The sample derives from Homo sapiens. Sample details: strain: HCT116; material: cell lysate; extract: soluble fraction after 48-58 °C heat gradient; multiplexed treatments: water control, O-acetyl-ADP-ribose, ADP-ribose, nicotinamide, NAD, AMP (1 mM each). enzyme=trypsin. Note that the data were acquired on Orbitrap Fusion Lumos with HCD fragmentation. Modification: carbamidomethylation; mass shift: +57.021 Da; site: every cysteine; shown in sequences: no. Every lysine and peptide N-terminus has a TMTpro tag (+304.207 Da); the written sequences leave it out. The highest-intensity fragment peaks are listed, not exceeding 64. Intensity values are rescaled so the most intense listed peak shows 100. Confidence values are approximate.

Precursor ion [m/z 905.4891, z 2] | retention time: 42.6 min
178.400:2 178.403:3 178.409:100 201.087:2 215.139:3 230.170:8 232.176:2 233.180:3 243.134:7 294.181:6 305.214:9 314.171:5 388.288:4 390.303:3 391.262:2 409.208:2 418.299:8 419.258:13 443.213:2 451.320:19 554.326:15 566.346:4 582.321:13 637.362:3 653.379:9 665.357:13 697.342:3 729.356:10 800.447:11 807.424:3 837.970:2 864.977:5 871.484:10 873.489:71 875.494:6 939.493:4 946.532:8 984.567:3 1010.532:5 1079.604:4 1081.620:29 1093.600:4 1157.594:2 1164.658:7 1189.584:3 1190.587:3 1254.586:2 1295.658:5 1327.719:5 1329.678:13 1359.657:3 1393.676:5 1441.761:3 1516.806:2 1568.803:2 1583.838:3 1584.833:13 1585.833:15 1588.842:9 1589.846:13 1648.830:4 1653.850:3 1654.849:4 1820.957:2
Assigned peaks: 451.320 (y1 +K), 566.346 (y2 +D), 653.379 (y3 +S), 800.447 (y4 +F), 871.484 (y5 +A), 984.567 (y6 +L), 1081.620 (y7 +P), 419.258 (b1 +N), 582.321 (b2 +Y), 729.356 (b3 +M(ox)), 939.493 (b5 +PL), 1010.532 (b6 +A), 1157.594 (b7 +F), 1359.657 (b9 +SD), 1164.658 (y8-CH4SO), 1327.719 (y9-CH4SO), 665.357 (b3-CH4SO), 875.494 (b5-CH4SO), 946.532 (b6-CH4SO), 1093.600 (b7-CH4SO), 1295.658 (b9-CH4SO), 391.262 (a1), 554.326 (a2), 873.489 (precursor-CH4SO(2+)), 305.214 (intact tag)
Peptide: NYM(ox)PLAFSDK
Certainty: 99%
Molecular formula: C70[13C]14H130N14[15N]4O23S
Mass error: +0.5 ppm
Explained intensity: 50%
Bond coverage: 9 of 9
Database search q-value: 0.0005
Measured neutral mass: 1808.964 Da